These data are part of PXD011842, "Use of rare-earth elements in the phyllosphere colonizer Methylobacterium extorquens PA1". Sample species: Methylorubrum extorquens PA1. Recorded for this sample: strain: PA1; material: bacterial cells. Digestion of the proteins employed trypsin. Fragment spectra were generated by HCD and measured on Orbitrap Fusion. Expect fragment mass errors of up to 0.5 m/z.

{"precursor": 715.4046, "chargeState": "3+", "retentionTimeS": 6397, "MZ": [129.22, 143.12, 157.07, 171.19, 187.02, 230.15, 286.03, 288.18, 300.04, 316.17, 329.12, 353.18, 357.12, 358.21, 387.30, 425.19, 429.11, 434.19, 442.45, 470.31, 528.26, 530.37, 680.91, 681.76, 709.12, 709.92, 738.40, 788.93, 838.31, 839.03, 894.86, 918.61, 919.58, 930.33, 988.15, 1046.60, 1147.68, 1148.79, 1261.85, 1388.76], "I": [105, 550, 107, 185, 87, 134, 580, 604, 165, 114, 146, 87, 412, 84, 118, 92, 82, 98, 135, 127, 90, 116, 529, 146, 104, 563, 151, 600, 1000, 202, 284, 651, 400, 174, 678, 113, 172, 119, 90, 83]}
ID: GLDAIVTDVLTKPFSLADLR
Assignment confidence: 99%
Also possible: none close
PTMs: none; Elemental formula: C97H162N24O30; Calculated monoisotopic mass: 2143.1889 Da; Error: +1.4 ppm; Intensity explained: 61%; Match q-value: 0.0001; Residues the ladder does not order: G1-L2, D8-L10, P13-D18, L19-R20
Peaks accounted for:
143.12,a2
157.07,y1-H2O
171.19,b2
286.03,b3
288.18,y2
357.12,b4
358.21,b4 iso1
470.31,b5
738.40,y13^2
788.93,y14^2
838.31,y15^2
894.86,y16^2
918.61,y8
919.58,y8 iso1
930.33,y17^2
1046.60,y9
1147.68,y10
1148.79,y10 iso1